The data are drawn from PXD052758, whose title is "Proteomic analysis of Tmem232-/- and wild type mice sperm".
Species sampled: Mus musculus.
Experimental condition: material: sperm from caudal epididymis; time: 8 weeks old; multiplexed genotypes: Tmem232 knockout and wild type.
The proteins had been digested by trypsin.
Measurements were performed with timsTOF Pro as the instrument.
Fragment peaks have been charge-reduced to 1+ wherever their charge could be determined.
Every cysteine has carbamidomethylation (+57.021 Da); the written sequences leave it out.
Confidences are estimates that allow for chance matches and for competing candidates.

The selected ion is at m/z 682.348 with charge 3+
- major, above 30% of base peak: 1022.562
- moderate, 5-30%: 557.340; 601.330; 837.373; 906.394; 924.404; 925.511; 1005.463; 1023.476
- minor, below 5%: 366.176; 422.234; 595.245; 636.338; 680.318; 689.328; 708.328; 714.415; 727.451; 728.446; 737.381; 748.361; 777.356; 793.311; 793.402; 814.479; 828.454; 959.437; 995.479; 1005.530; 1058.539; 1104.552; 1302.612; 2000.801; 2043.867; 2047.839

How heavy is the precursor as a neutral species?
The m/z less the proton mass (1.00728), all multiplied by 3, is 2044.022 Da.

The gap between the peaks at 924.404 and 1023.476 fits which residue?
The gap comes to 99.072. The residue that fits is valine (V), residue mass 99.068.

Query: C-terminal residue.
Arginine (R).

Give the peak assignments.
366.176  b3
595.245  b5
601.330  y5
708.328  b6
714.415  y6
828.454  y7
837.373  b7
906.394  b8-H2O
924.404  b8
925.511  y8
995.479  a9
1005.463  b9-H2O
1005.530  y9-NH3
1022.562  y9
1023.476  b9

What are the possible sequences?
LDHNDLESVPPNLPESLR (high)

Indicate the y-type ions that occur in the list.
y5, y6, y7, y8 and y9.

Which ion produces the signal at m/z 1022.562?
The peak at m/z 1022.562 is assigned to y9, which represents the last 9 residues (PPNLPESLR), charge 1+.